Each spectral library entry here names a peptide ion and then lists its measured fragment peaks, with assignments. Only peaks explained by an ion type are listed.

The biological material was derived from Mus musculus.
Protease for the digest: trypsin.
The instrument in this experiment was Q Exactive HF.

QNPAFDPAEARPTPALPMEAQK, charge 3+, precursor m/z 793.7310
mz = 130.086, I = 66, label = y1-NH3 | mz = 141.102, I = 200, label = PA-CO internal | mz = 147.112, I = 159, label = y1 |
mz = 169.097, I = 269, label = PA internal | mz = 200.103, I = 56, label = AQ internal | mz = 225.098, I = 377, label = b2-H2O |
mz = 226.082, I = 311, label = b2-NH3 | mz = 229.100, I = 57, label = PM internal | mz = 243.108, I = 292, label = b2 |
mz = 257.160, I = 67, label = y2-H2O | mz = 258.144, I = 170, label = y2-NH3 | mz = 275.171, I = 62, label = y2 |
mz = 316.165, I = 60, label = PAF internal | mz = 323.134, I = 358, label = b3-NH3 | mz = 346.207, I = 195, label = y3 |
mz = 358.143, I = 126, label = PME internal | mz = 393.189, I = 58, label = b4-H2O | mz = 394.171, I = 288, label = b4-NH3 |
mz = 429.180, I = 92, label = PMEA internal | mz = 431.192, I = 361, label = PAFD internal | mz = 475.251, I = 96, label = y4 |
mz = 557.238, I = 57, label = PMEAQ internal | mz = 655.282, I = 110, label = b6-H2O | mz = 703.343, I = 372, label = y6 |
mz = 705.379, I = 82, label = y13++ | mz = 705.883, I = 87, label = y13++ iso1 | mz = 713.030, I = 51, label = y20+++ |
mz = 816.427, I = 44, label = y7 | mz = 853.947, I = 999, label = y16++ | mz = 911.462, I = 187, label = y17++ |
mz = 984.517, I = 104, label = y9 | mz = 984.995, I = 234, label = y18++ | mz = 1020.513, I = 94, label = y19++ |
mz = 1069.040, I = 340, label = y20++ | mz = 1182.620, I = 66, label = y11 | mz = 1409.754, I = 45, label = y13
Est. probability: 99%

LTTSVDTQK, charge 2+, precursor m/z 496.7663
mz = 130.086, I = 307, label = y1-NH3 | mz = 147.113, I = 404, label = y1 | mz = 187.144, I = 672, label = a2 |
mz = 189.087, I = 137, label = TS internal | mz = 197.128, I = 259, label = b2-H2O | mz = 215.139, I = 330, label = b2 |
mz = 230.113, I = 93, label = TQ internal | mz = 257.160, I = 67, label = y2-H2O | mz = 258.145, I = 186, label = y2-NH3 |
mz = 275.170, I = 133, label = y2 | mz = 298.175, I = 84, label = b3-H2O | mz = 376.218, I = 301, label = y3 |
mz = 491.246, I = 359, label = y4 | mz = 590.315, I = 275, label = y5 | mz = 677.346, I = 419, label = y6 |
mz = 778.392, I = 999, label = y7 | mz = 879.442, I = 314, label = y8
Est. probability: 99%

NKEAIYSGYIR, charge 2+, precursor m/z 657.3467
mz = 136.076, I = 628, label = imm(Y) | mz = 175.119, I = 576, label = y1 | mz = 226.118, I = 400, label = b2-NH3 |
mz = 243.145, I = 224, label = b2 | mz = 329.181, I = 62, label = KEA internal | mz = 354.177, I = 171, label = b3-H2O |
mz = 355.160, I = 96, label = b3-NH3 | mz = 372.186, I = 175, label = b3 | mz = 443.226, I = 85, label = b4 |
mz = 508.287, I = 68, label = y4 | mz = 595.320, I = 175, label = y5 | mz = 600.325, I = 85, label = y10++ |
mz = 648.830, I = 68, label = p-NH3++ | mz = 758.381, I = 689, label = y6 | mz = 871.469, I = 453, label = y7 |
mz = 942.500, I = 990, label = y8 | mz = 1053.540, I = 60, label = y9-H2O | mz = 1071.543, I = 999, label = y9
Est. probability: 99%